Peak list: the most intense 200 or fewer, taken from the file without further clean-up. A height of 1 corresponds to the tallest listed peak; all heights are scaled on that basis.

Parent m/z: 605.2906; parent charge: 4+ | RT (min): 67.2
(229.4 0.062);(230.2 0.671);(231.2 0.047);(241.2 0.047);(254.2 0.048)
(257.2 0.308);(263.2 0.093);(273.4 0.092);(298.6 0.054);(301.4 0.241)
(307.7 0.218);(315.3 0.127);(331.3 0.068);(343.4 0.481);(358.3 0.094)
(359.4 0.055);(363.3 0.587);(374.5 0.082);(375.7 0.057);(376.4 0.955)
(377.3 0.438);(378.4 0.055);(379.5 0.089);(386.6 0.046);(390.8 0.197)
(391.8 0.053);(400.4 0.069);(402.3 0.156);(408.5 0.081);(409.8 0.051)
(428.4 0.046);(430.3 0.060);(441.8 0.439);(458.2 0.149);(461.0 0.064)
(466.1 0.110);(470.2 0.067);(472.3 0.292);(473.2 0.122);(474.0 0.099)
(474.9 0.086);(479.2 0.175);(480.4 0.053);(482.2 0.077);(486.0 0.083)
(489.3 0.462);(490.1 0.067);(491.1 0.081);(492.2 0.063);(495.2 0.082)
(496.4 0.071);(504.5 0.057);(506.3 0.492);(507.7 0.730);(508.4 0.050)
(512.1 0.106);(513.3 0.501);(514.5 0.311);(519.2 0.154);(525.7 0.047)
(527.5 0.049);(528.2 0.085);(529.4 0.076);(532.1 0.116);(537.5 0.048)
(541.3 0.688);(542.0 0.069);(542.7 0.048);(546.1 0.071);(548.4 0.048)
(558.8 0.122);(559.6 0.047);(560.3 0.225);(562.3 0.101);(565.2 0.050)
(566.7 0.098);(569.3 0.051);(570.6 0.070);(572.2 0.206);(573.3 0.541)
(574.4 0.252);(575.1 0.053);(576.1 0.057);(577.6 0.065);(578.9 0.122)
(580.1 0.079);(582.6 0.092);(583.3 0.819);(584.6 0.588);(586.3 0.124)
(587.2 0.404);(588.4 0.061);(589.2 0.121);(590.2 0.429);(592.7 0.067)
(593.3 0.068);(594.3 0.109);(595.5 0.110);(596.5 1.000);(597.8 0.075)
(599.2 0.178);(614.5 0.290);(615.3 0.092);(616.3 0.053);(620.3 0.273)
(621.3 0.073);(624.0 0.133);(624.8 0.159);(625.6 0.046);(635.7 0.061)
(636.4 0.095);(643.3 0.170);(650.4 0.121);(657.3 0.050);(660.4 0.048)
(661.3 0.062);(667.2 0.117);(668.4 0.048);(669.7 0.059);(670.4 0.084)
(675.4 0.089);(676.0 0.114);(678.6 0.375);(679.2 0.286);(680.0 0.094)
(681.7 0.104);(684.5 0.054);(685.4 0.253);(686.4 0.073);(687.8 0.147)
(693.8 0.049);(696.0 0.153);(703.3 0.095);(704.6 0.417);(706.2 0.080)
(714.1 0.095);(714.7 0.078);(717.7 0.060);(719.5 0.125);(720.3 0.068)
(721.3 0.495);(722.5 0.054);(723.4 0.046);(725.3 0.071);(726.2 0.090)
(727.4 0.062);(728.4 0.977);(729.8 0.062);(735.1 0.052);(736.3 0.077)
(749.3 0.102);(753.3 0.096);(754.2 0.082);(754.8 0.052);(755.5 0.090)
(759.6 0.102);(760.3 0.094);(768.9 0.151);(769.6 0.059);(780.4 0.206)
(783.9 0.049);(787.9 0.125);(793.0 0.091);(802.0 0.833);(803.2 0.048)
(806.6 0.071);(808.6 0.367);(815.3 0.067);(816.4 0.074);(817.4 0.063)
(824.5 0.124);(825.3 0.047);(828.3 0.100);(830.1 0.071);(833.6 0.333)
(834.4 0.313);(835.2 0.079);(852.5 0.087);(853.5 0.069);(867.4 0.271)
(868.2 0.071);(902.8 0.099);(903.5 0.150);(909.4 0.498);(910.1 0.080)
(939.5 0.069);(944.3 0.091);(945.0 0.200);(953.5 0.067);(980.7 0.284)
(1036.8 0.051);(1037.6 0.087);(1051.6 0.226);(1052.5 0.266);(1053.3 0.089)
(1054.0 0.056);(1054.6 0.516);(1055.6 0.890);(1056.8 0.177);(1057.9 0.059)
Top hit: [TMT6plex]-EC[Carbamidomethyl]PHEEC[Carbamidomethyl]GAGVFMATHK[TMT6plex]
Probability: 99%
PTMs: a TMT 6/10/11-plex tag on the N-terminus, carbamidomethylation on C2, carbamidomethylation on C7 and a TMT 6/10/11-plex tag on K17; Calculated monoisotopic mass: 2417.1332 Da; Intensity explained: 22%; Backbone bonds with an ion: 12 of 16; Species: Paratrimastix pyriformis; Order taken from the database: E1-C2, P3-H4, C7-A9
Peak labels: 343.4: y(4)^2 | 376.4: y(1) | 441.8: b(5)^2 | 506.3: b(6)^2 | 513.3: y(2) | 519.2: b(2) | 614.5: y(3) | 650.4: b(9)^2 | 678.6: b(10)^2 | 685.4: y(4) | 686.4: y(4) 13C | 704.6: y(11)^2 | 728.4: b(11)^2 | 753.3: b(4) | 768.9: y(12)^2 | 802.0: b(12)^2 | 816.4: y(5) | 833.6: y(13)^2 | 867.4: b(13)^2

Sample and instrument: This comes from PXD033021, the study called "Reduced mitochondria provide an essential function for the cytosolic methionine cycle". Organism of origin: Paratrimastix pyriformis. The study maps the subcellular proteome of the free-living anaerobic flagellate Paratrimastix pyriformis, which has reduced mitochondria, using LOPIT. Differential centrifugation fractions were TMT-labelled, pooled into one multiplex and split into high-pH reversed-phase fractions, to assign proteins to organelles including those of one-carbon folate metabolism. The protease used was trypsin. MS instrument: Orbitrap Fusion | fragmentation: CID. Fragments were measured at unit resolution, so match them within 0.5 m/z.